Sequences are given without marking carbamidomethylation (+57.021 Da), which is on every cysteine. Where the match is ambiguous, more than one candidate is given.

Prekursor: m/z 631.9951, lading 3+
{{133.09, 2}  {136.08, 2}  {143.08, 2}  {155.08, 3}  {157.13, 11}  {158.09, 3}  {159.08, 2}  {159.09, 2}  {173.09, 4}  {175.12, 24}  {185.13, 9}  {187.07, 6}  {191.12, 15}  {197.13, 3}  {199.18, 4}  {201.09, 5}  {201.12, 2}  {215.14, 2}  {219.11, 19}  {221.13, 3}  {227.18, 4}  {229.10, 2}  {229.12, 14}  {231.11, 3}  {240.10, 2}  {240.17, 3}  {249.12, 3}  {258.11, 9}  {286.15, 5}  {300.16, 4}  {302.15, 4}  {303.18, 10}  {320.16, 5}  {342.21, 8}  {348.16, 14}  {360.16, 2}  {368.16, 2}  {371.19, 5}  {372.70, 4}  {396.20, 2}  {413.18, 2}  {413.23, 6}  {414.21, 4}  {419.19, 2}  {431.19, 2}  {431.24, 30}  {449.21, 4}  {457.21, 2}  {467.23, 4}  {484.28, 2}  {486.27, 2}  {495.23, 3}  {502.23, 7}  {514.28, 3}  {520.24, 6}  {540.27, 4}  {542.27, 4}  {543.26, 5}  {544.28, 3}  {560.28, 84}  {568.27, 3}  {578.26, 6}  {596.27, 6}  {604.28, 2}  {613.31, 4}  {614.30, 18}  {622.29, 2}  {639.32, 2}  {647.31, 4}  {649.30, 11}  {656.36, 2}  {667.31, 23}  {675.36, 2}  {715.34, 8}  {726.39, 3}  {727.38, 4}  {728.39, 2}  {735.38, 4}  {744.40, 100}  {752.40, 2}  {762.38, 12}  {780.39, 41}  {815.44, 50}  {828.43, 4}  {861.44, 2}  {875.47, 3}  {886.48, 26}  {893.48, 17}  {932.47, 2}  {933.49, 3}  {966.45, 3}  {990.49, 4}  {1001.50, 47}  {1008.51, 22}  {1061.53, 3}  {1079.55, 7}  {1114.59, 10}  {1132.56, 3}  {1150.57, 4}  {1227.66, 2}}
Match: FAEFTALLDAALAEQQR
Reliability: confident
Other contenders: none in contention
Mods: none
Intensity explained: 88%
Bond coverage: 14 of 16
Residues the ladder does not order: F1-A2, L12-A13
Peak assignments: {"y6": 744.40, "y4": 560.28, "y7": 815.44, "y9": 1001.50, "b7": 780.39, "y3": 431.24, "y8": 886.48, "y1": 175.12, "b6": 667.31, "b9": 1008.51, "b2": 219.11, "y5-NH3": 614.30, "b8": 893.48, "a2": 191.12, "int LD": 229.12, "b3": 348.16, "b7-H2O": 762.38, "b6-H2O": 649.30, "int AL-CO": 157.13, "y10": 1114.59, "y2": 303.18, "int EQ": 258.11, "int AL": 185.13, "int LLD": 342.21, "b10": 1079.55, "int DA": 187.07, "b5": 596.27, "b5-H2O": 578.26, "int ALLD": 413.23, "int AE": 201.09, "int LDAA": 371.19, "y2-NH3": 286.15, "y4-NH3": 543.26, "a3": 320.16, "int AEFT": 449.21, "a4": 467.23, "int TA": 173.09, "y6 2+": 372.70, "y4-H2O": 542.27, "b11": 1150.57, "y3-NH3": 414.21, "int LDA": 300.16, "int LL-CO": 199.18, "y6-NH3": 727.38, "b9-H2O": 990.49, "int LL": 227.18, "y5-H2O": 613.31, "b4": 495.23, "y1-NH3": 158.09, "int FT": 249.12, "int TA-H2O": 155.08, "int FT-CO": 221.13, "a5": 568.27, "b8-H2O": 875.47, "int FT-H2O": 231.11, "y6-H2O": 726.39, "b10-H2O": 1061.53, "a7": 752.40, "int EQ-H2O": 240.10, "int AEQQ": 457.21, "int DA-CO": 159.08, "a6": 639.32, "int LD-CO": 201.12, "int AA": 143.08}

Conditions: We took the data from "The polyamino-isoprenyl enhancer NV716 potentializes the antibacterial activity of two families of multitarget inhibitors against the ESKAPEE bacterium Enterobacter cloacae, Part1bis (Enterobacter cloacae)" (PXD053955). Source species: Enterobacter cloacae. Experimental condition: strain: ATCC 23355; material: cell lysate; extract: streptavidin enrichment of click-labelled proteins. The protease here was trypsin. Spectra were acquired on Q Exactive Plus. Charge deconvolution was applied to those fragments whose charge was readable.